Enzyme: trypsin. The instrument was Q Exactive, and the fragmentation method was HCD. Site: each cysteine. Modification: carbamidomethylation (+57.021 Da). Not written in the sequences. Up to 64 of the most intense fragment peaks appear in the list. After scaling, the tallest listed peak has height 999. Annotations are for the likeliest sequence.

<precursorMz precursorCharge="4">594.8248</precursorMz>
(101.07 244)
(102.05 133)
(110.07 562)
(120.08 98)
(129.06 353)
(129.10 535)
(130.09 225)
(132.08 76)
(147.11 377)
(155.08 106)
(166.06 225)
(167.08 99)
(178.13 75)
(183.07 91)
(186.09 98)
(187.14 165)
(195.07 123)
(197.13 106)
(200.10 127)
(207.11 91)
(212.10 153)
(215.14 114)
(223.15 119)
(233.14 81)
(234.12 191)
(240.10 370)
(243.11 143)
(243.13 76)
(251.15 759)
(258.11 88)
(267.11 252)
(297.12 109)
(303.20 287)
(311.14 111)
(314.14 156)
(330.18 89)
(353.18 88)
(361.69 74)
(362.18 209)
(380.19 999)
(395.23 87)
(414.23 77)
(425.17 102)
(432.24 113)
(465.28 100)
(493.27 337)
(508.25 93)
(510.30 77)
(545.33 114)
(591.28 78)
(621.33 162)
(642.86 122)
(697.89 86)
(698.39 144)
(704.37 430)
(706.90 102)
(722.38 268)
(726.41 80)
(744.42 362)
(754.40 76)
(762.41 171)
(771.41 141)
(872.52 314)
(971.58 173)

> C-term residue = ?
It is lysine (K).

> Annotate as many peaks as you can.
y1 (147.11) | y3 (303.20) | y4 (432.24) | y5 (545.33) | y7 (744.42) | y8 (872.52) | y9 (971.58) | y12^2 (642.86) | y13^2 (706.90) | y14^2 (771.41) | b2 (251.15) | b3 (380.19) | b4 (493.27) | b5 (621.33) | b6 (722.38) | b6^2 (361.69) | y1-H2O (129.10) | y1-NH3 (130.09) | y4-H2O (414.23) | y7-H2O (726.41) | y13-H2O^2 (697.89) | y13-NH3^2 (698.39) | y14-H2O^2 (762.41) | b2-H2O (233.14) | b3-H2O (362.18) | b6-H2O (704.37) | b6-NH3^2 (353.18) | a2 (223.15) | a4 (465.28) | int AN (186.09) | int TI-CO (187.14) | int TI-H2O (197.13) | int QA (200.10) | int TI (215.14) | int EQ-H2O (240.10) | int NQ (243.11) | int EI (243.13) | int EQ (258.11) | int HE (267.11) | int QAN (314.14) | int HEIQ (508.25) | imm(Q) (101.07) | imm(E) (102.05) | imm(H) (110.07)

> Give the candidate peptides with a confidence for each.
IHEIQTIEQANQVKAQLEGVK
Estimated confidence: 99%
Alternative assignments: none in contention

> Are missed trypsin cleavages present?
1, C-terminal to K14.

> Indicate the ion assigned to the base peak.
The peak at m/z 380.19 is the ion b3, which here means the first 3 residues (IHE), charge 1+.